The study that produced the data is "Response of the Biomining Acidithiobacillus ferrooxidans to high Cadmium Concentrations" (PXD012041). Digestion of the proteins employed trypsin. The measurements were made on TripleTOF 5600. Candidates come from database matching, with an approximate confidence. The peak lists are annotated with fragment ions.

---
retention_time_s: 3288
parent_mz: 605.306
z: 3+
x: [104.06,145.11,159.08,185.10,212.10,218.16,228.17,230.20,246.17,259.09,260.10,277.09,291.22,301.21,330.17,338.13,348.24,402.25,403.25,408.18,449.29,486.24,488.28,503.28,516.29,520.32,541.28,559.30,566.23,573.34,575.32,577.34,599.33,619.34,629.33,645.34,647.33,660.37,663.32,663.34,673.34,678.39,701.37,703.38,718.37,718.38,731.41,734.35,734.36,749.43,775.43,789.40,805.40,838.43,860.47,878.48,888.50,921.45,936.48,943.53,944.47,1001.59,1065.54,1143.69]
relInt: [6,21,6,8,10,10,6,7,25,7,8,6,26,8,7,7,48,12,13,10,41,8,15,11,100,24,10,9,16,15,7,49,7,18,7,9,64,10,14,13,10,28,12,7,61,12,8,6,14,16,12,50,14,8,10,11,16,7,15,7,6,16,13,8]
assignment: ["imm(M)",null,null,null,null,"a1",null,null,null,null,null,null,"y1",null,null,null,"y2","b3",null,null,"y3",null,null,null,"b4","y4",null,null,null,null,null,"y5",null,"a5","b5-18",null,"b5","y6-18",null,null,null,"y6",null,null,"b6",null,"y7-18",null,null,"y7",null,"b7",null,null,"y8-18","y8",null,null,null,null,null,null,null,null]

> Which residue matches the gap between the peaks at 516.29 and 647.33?
The match is methionine (M): gap 131.04, residue mass 131.04.

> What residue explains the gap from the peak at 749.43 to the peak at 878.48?
The separation is 129.05, consistent with glutamate (E) at residue mass 129.04.

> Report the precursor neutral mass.
The value is 1812.896 Da, the product of (m/z − 1.00728) and 3.

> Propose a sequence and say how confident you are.
[+144.1021]-TVGNMAAM[+15.9949]EATGATGK[+144.1021] - near certain, 98%

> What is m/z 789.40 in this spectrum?
m/z 789.40 is due to b7, that is, the first 7 residues (TVGNMAA), charge 1+.